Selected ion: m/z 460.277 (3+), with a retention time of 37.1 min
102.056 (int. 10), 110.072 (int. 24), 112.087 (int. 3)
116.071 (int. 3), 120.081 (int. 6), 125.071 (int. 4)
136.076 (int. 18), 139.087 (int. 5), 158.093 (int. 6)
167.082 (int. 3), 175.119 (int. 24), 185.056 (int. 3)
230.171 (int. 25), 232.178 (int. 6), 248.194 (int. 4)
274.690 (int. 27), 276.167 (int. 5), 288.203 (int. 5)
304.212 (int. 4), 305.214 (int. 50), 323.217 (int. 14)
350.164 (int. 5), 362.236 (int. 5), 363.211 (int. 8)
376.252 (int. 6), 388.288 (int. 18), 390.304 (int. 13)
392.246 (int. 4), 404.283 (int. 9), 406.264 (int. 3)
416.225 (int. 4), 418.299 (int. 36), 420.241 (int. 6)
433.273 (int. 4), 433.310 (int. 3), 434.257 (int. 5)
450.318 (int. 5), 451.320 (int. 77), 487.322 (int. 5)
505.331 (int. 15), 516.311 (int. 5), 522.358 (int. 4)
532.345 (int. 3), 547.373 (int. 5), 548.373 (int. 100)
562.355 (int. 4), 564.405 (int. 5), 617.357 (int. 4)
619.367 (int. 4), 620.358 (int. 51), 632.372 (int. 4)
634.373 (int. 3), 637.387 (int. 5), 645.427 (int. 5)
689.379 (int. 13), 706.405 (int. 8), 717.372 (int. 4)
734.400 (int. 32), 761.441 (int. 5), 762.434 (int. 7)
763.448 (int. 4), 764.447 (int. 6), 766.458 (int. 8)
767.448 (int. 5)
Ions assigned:
451.320: y1 +K[TMTpro]
548.373: y2 +P
274.690: y2++
645.427: y3 +P
323.217: y3++
418.299: b1 +[TMTpro]-L
505.331: b2 +S
620.358: b3 +D
734.400: b4 +N
433.310: y1-H2O
487.322: b2-H2O
717.372: b4-NH3
390.304: a1
706.405: a4
305.214: tag ion
Putative peptide: [TMTpro]-LSDNPPK[TMTpro] - very strong
Modifications: a TMTpro tag on the N-terminus and a TMTpro tag on K7; Chemical formula: C49[13C]14H105N11[15N]4O18; Matched intensity: 57%; Backbone bonds with an ion: 6 of 6; Residues the ladder does not order: none

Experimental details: The sample material stems from Arabidopsis thaliana. The sample: material: seedlings; medium: MS solid medium. Digestion: trypsin. Instrument: Q Exactive HF, HCD.